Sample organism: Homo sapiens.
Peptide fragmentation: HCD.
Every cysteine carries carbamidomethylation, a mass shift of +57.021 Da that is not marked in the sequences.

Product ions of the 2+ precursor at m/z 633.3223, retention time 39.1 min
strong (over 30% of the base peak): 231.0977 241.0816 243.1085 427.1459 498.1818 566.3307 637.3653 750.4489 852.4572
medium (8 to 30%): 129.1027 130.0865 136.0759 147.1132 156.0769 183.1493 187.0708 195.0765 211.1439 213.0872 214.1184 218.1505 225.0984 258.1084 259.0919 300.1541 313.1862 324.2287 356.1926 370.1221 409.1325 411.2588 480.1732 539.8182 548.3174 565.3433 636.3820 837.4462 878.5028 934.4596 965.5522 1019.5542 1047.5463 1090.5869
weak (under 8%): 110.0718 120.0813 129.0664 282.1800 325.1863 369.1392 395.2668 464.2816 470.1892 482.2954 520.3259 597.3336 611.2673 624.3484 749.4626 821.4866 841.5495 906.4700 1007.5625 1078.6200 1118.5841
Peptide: EEEGALAPLLSH
Match confidence: confident
PTMs: none
Precursor error: +0.1 ppm
Explained intensity: 59%
Protein match: AP-1 complex subunit mu-2 (AP1M2, Q9Y6Q5)
Species: Homo sapiens
Measured neutral mass: 1264.630 Da
Peak labels:
156.0769,y1
243.1085,y2
356.1926,y3
566.3307,y5
637.3653,y6
750.4489,y7
821.4866,y8
878.5028,y9
259.0919,b2
225.0984,y2-H2O
548.3174,y5-H2O
1118.5841,y11-H2O
241.0816,b2-H2O
370.1221,b3-H2O
427.1459,b4-H2O
498.1818,b5-H2O
611.2673,b6-H2O
231.0977,a2
129.0664,int(GA)
183.1493,int(PL-CO)
187.0708,int(EG)
211.1439,int(PL)
258.1084,int(EGA)
282.1800,int(LAP)
313.1862,int(GALA)
324.2287,int(PLL)
395.2668,int(LAPL)
411.2588,int(PLLS)
110.0718,immonium H